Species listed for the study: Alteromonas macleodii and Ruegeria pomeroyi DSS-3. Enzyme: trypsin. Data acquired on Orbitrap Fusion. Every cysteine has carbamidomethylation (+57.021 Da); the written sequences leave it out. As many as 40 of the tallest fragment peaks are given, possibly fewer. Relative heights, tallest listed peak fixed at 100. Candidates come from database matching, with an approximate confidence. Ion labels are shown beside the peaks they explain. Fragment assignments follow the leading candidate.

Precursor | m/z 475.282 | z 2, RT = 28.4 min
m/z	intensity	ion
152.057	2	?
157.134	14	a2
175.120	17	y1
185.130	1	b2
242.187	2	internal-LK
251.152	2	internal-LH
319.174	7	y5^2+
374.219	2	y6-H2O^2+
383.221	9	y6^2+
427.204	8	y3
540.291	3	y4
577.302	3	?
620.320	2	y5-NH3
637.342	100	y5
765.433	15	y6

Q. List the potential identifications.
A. ALKPLHDR
Certainty: firm